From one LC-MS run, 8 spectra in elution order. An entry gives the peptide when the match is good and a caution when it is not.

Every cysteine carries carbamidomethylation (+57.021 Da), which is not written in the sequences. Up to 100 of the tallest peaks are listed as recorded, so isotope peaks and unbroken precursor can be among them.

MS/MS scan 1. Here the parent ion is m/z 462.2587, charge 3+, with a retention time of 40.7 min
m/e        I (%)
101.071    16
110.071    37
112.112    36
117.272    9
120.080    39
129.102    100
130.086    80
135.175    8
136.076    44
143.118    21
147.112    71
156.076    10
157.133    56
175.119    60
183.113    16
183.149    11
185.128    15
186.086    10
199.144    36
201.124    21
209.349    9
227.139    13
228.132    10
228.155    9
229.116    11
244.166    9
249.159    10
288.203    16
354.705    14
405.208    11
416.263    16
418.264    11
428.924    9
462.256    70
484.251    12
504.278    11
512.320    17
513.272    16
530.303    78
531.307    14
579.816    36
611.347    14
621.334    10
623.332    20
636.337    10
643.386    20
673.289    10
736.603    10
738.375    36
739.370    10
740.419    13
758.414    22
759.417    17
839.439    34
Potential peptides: {"[Delta:H(2)C(2)]-ISVREPMQTGIK": "likely, 80%"}
Precursor neutral mass: 1383.754 Da
Matched peaks:
101.07  imm(Q)
112.11  a(1)
129.10  y(1)-H2O
130.09  y(1)-NH3
147.11  y(1)
199.14  a(2)
201.12  y(4)-NH3++
227.14  b(2)
354.71  b(6)++
418.26  y(4)
462.26  parent+++
484.25  b(8)++
579.82  y(10)++
611.35  b(5)
623.33  y(11)++
839.44  b(7)

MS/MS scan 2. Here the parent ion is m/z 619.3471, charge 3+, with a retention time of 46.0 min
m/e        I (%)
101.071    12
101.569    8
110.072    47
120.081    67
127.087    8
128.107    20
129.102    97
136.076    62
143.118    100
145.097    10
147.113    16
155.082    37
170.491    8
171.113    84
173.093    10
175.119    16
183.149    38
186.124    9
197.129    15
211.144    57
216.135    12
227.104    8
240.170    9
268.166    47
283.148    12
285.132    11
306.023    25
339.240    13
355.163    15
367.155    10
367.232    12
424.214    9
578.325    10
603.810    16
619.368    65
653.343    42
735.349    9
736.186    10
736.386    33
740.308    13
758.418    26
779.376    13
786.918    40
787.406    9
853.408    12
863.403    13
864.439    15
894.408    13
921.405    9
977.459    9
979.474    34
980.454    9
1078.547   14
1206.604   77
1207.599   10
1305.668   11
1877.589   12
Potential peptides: {"GLVAIPVSIFYSVPHQ[Deamidated]K": "possible, 50%"}
Precursor neutral mass: 1855.019 Da
Matched peaks:
110.07  imm(H)
120.08  imm(F)
129.10  y(1)-H2O
136.08  imm(Y)
143.12  a(2)
147.11  y(1)
171.11  b(2)
183.15  int IP-CO
197.13  int PV
211.14  int IP
603.81  y(10)++
653.34  y(11)++
758.42  y(13)++
1206.60  y(10)
1207.60  y(10) iso1
1305.67  y(11)

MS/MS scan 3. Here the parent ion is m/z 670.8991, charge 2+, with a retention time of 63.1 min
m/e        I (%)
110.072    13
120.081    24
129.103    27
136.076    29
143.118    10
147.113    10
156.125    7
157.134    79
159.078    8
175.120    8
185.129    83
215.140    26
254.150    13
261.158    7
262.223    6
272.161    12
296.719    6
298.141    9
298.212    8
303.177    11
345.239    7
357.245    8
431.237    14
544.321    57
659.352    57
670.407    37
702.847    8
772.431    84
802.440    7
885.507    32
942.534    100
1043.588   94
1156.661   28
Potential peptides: no peptide assigned
Precursor neutral mass: 1339.784 Da

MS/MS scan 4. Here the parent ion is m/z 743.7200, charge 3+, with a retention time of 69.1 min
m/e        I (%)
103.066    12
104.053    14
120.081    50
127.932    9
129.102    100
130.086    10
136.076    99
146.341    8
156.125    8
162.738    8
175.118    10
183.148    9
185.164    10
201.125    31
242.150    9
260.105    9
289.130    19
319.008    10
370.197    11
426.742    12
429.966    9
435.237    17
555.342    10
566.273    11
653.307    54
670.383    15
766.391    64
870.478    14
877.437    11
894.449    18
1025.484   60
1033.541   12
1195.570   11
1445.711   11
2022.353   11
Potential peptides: {"DLKEALISYAVMQISMCKK via the M+1 peak": "confident, 99%"}
Explained intensity: 77%
Cleavages seen: 10 of 18
From protein: Sorting nexin-4 (SNX4, O95219)
Species: Homo sapiens
Precursor neutral mass: 2228.138 Da (M+1 peak)
Matched peaks:
104.05  imm(M)
129.10  y(1)-H2O
130.09  y(1)-NH3
136.08  imm(Y)
201.13  a(2)
242.15  int QI
260.11  int MQ
289.13  int CK
426.74  b(8)-H2O++
435.24  y(3)
566.27  y(4)
653.31  y(5)
670.38  b(6)
766.39  y(6)
870.48  b(8)
877.44  y(7)-NH3
894.45  y(7)
1025.48  y(8)
1033.54  b(9)
1195.57  y(10)
1445.71  y(12)

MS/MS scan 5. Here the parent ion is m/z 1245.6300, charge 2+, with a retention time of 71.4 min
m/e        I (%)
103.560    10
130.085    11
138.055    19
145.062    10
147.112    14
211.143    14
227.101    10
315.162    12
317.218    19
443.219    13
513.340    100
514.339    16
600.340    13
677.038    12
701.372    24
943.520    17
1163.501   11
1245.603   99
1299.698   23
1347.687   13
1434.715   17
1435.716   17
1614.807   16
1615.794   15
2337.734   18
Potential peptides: {"LGSGQFGEVWEGLWNNTTPVAVK via the M+1 peak": "probable, 90%"}
Explained intensity: 46%
Cleavages seen: 8 of 22
From protein: Tyrosine-protein kinase FRK (FRK, P42685)
Species: Homo sapiens
Precursor neutral mass: 2489.245 Da (M+1 peak)
Matched peaks:
130.09  y(1)-NH3
145.06  int GS
147.11  y(1)
315.16  b(4)
317.22  y(3)
443.22  b(5)
513.34  y(5)
514.34  y(5) iso1
943.52  y(9)
1299.70  y(12)
1614.81  y(14)

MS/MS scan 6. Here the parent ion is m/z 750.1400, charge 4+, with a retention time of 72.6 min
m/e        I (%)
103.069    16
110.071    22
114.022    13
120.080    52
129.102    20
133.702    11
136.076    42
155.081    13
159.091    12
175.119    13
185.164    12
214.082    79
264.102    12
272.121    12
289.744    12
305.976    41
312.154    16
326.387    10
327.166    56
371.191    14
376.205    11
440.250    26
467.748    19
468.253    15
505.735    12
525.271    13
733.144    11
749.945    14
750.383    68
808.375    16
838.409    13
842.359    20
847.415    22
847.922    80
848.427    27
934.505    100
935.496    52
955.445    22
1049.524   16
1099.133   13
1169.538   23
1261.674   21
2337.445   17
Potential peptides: {"DFVDHIDLVDPVDGVVLVDPEYLKER via the M+1 peak": "probable, 90%"}
Explained intensity: 38%
Cleavages seen: 7 of 25
From protein: Beta-arrestin-1 (ARRB1, P49407)
Species: Homo sapiens
Precursor neutral mass: 2996.531 Da (M+1 peak)
Matched peaks:
110.07  imm(H)
120.08  imm(F)
136.08  imm(Y)
175.12  y(1)
272.12  int VDG
312.15  int VDP
371.19  int VDGV
467.75  y(7)++
468.25  y(7)++ iso1
525.27  y(8)++
842.36  b(7)
934.51  y(7)
955.45  b(8)
1049.52  y(8)
1169.54  b(10)
1261.67  y(10)

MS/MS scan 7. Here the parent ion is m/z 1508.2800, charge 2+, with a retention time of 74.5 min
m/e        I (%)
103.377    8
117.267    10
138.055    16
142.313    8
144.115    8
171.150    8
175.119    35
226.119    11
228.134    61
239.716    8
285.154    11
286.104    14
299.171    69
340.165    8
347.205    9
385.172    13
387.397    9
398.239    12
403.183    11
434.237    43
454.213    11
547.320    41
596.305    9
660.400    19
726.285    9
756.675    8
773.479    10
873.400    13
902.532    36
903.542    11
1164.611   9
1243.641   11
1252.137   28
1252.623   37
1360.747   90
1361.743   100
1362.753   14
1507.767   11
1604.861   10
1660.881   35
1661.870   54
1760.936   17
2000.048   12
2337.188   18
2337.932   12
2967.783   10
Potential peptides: {"NLAVNPQGGN[Deamidated]TGMVGGSVPVFDEIILSTAR via the M+1 peak": "possible, 40%", "NLAVNPQGGNTGMVGGSVPVFDEIILSTAR via the M+2 peak": "possible, 40%", "NLAVNPQ[Deamidated]GGNTGMVGGSVPVFDEIILSTAR via the M+1 peak": "unlikely, 5%"}
The extra dalton could be deamidation or an isotope peak.
From protein: D-2-hydroxyglutarate dehydrogenase, mitochondrial (D2HGDH, Q8N465)
Species: Homo sapiens
Precursor neutral mass: 3014.545 Da (M+1 peak)
Matched peaks (best match):
175.12  y(1)
226.12  int PQ
228.13  b(2)
285.15  int AVN
299.17  b(3)
347.21  y(3)
398.24  b(4)
434.24  y(4)
547.32  y(5)
660.40  y(6)
773.48  y(7)
902.53  y(8)
903.54  y(8) iso1
1164.61  y(10)
1252.14  y(25)++
1360.75  y(12)
1361.74  y(12) iso1
1362.75  y(12) iso2
1507.77  parent++
1660.88  y(16)

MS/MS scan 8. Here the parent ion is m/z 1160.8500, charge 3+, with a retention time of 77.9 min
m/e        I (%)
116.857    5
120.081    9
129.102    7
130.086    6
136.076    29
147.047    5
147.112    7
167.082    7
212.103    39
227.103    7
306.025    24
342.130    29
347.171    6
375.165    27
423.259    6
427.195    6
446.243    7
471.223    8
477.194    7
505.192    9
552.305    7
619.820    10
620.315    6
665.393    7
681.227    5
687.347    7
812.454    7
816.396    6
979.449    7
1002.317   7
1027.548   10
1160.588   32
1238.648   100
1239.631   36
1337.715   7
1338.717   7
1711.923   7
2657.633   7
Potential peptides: {"EMSCYSDFPFPEDYPNYVPNSQFLEYLK via the M+1 peak": "likely, 80%", "EMSCYSDFPFPEDYPN[Deamidated]YVPNSQFLEYLK": "unlikely, 5%"}
The extra dalton could be deamidation or an isotope peak.
From protein: Flavin-containing monooxygenase 1 (FMO1, Q01740)
Species: Homo sapiens
Precursor neutral mass: 3479.528 Da (M+1 peak)
Matched peaks (best match):
120.08  imm(F)
129.10  y(1)-H2O
130.09  y(1)-NH3
136.08  imm(Y)
147.11  y(1)
212.10  int PN
227.10  int PE
342.13  int PED
375.17  int YPN
423.26  y(3)
427.20  int PNSQ
471.22  int PFPE
505.19  int PEDY
552.31  y(4)
619.82  y(10)++
665.39  y(5)
687.35  int PNSQFL
812.45  y(6)
1002.32  b(8)-H2O
1027.55  y(8)
1238.65  y(10)
1337.72  y(11)
1338.72  y(11) iso1

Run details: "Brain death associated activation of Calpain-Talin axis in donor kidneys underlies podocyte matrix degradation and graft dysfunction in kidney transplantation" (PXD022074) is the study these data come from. In terms of species, the sample is from Homo sapiens. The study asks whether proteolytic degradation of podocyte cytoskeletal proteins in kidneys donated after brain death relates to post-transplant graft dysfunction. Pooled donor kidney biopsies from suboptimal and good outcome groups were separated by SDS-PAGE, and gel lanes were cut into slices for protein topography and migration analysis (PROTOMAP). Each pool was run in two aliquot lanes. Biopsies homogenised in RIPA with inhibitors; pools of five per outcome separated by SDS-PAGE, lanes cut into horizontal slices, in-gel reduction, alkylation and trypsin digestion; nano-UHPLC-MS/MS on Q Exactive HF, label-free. Experimental condition: run type: fraction series; material: kidney cortex biopsy, pooled; fraction: gel slice 13. The proteins underwent trypsin digestion. Acquired on Q Exactive HF.